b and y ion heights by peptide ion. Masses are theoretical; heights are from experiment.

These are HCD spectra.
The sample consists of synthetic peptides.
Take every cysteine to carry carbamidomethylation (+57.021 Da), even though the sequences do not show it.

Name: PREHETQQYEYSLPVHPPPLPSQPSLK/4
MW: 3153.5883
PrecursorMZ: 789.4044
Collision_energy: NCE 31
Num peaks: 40
147.113 14 y1
254.161 4 b2
260.197 6 y2
260.635 4 b4^2+
325.156 11 b5^2+
375.680 16 b6^2+
378.716 4 y7^2+
383.204 4 b3
439.709 38 b7^2+
444.282 37 y4
483.785 5 y9^2+
503.739 100 b8^2+
520.263 17 b4
532.311 56 y10^2+
580.837 92 y11^2+
585.270 37 b9^2+
649.305 22 b5
649.792 44 b10^2+
665.650 6 b16^3+
731.323 15 b11^2+
747.427 28 y14^2+
750.353 15 b6
756.425 39 y7
774.839 17 b12^2+
800.397 5 b20^3+
803.969 6 y15^2+
831.381 14 b13^2+
847.485 22 y16^2+
878.411 27 b7
879.908 10 b14^2+
929.017 30 y17^2+
966.562 22 y9
993.538 22 y18^2+
997.971 18 b16^2+
1006.470 16 b8
1063.615 35 y10
1075.070 21 y19^2+
1160.667 74 y11
1297.726 5 y12
1493.848 8 y14

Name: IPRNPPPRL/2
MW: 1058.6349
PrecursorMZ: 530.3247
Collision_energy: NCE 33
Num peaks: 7
132.102 7 y1
425.256 5 y7^2+
464.777 10 b8^2+
473.783 100 y8^2+
481.288 8 b4
579.361 13 y5
693.404 5 y6

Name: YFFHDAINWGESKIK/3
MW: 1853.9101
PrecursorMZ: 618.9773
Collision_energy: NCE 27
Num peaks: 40
147.113 13 y1
238.166 1 y4^2+
260.197 6 y2
311.139 20 b2
331.198 7 y6^2+
355.650 1 b5^2+
388.292 3 y3
391.169 5 b6^2+
424.237 22 y7^2+
447.711 1 b7^2+
458.207 2 b3
475.324 18 y4
481.259 22 y8^2+
504.732 11 b8^2+
537.801 3 y9^2+
573.319 2 y10^2+
595.266 4 b4
597.772 5 b9^2+
604.366 18 y5
626.283 1 b10^2+
630.833 7 y11^2+
661.388 100 y6
699.362 27 y12^2+
710.293 6 b5
772.896 63 y13^2+
781.330 36 b6
798.367 3 b13^2+
846.431 16 y14^2+
847.467 37 y7
854.910 6 b14^2+
894.414 33 b7
961.510 21 y8
1008.457 49 b8
1074.594 1 y9
1145.631 2 y10
1194.537 3 b9
1251.558 2 b10
1260.658 3 y11
1380.601 1 b11
1467.633 1 b12